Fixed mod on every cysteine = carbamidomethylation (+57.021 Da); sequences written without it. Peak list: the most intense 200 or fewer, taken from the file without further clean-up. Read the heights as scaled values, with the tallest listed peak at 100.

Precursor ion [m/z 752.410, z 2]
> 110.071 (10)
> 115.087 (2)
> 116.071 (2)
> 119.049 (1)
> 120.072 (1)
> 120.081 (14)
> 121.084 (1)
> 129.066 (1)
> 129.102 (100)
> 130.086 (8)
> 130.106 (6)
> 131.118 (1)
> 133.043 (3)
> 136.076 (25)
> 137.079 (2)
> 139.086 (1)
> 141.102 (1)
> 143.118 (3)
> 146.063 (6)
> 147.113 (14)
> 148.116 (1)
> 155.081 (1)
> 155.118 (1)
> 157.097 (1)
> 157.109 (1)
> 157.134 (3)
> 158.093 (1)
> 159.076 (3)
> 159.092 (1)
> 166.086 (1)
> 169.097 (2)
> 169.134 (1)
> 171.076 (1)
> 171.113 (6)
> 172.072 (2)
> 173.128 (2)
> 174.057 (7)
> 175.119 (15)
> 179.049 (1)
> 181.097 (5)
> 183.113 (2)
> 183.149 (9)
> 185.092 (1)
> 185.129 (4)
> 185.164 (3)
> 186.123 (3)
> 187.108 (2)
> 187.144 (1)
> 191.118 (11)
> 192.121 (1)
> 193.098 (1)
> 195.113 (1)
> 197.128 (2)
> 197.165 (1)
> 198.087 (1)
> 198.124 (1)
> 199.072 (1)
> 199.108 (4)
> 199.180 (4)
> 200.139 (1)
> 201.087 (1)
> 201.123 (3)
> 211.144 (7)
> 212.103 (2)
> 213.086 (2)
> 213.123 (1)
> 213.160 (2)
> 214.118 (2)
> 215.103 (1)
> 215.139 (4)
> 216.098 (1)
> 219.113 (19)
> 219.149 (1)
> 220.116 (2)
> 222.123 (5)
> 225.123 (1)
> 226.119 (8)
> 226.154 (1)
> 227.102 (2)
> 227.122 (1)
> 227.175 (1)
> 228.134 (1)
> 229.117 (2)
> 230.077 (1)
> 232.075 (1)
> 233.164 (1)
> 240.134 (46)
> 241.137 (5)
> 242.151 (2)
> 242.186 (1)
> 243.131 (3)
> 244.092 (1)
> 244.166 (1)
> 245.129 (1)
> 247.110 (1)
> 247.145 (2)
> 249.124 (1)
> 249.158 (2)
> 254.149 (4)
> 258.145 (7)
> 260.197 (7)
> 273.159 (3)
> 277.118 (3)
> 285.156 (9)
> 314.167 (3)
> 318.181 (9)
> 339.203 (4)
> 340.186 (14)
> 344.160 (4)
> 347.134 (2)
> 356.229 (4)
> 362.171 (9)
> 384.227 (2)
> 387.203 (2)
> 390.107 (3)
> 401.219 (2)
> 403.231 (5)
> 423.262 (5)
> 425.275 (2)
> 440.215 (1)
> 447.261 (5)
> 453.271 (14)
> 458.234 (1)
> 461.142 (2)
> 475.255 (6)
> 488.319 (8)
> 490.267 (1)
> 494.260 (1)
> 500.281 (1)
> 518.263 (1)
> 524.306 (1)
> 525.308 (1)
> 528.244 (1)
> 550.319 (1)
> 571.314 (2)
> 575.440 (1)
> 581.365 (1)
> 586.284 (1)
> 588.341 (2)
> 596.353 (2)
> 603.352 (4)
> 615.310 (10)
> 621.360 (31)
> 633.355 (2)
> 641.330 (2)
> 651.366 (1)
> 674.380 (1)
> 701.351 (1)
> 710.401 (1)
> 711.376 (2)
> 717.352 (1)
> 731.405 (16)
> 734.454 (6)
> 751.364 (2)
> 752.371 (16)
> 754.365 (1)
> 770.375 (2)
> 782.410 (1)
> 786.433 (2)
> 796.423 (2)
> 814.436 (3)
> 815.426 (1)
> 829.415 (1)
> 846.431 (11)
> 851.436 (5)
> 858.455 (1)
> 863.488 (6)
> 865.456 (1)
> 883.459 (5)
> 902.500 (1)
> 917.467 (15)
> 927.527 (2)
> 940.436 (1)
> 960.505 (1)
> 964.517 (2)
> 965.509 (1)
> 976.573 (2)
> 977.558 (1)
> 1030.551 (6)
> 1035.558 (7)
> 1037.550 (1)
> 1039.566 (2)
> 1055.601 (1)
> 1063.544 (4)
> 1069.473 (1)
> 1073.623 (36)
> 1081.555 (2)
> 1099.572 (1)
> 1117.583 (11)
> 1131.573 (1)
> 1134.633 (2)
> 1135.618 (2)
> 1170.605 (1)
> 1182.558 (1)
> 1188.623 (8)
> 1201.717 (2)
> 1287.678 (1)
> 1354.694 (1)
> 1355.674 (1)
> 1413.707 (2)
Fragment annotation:
147.113	y1+
260.197	y2+
423.262	y3+
524.306	y4+
621.360	y5+
863.488	y7+
976.573	y8+
1073.623	y9+
1201.717	y10+
174.057	b1+
528.244	b4+
641.330	b5+
770.375	b6+
883.459	b7+
1081.555	b9+
129.102	y1-H2O+
130.086	y1-NH3+
242.186	y2-H2O+
603.352	y5-H2O+
865.456	b7-H2O+
1063.544	b9-H2O+
146.063	a1+
340.186	int. PIE
344.160	int. PTY-H2O
362.171	int. PTY
453.271	int. PIEL
475.255	int. LPTY
550.319	int. PIELP
651.366	int. PIELPT
136.076	imm(Y)
130.106	y1-H2O+ isotope
137.079	imm(Y) isotope
148.116	y1+ isotope
Putative peptide: [Acetyl]-MEKPIELPTYIK
Confidence: 0.99
Also possible: nothing close
Cleavages seen: 11 of 11
Precursor neutral mass: 1502.805 Da
Order not fixed by the main ion series: none

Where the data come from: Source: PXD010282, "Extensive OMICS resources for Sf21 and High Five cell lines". Organisms in this study: Spodoptera frugiperda and Trichoplusia ni. Sample conditions: strain: Sf21; material: cells; extract: tryptic peptides, high pH reversed-phase prefractionated; method: MaxQuant Andromeda peak list, HCD FTMS. The proteins had been digested by trypsin. The peak lists were processed by MaxQuant, which moves fragments of known charge to their 1+ m/z.